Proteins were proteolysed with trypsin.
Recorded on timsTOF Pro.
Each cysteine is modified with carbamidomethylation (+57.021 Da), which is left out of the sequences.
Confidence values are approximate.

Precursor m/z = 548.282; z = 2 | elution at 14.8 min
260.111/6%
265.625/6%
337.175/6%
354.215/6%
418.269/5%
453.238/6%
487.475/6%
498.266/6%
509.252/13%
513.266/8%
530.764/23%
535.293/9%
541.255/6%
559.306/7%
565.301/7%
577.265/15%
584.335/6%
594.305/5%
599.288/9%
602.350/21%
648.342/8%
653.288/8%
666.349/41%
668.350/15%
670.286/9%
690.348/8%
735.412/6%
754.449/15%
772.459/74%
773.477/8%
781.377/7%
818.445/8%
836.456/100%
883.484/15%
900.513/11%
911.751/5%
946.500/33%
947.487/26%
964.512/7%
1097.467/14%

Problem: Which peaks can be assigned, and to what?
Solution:
418.269 y4
565.301 y5
666.349 y6
836.456 y8
964.512 y9
602.350 y6-CH4SO
648.342 y6-H2O
772.459 y8-CH4SO
818.445 y8-H2O
900.513 y9-CH4SO
946.500 y9-H2O
947.487 y9-NH3

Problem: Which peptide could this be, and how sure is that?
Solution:
1. MQGLTM(ox)ASLK (prob. 0.99)

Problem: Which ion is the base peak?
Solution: The annotation at m/z 836.456 is y8, which stands for the last 8 residues (GLTMASLK), charge 1+.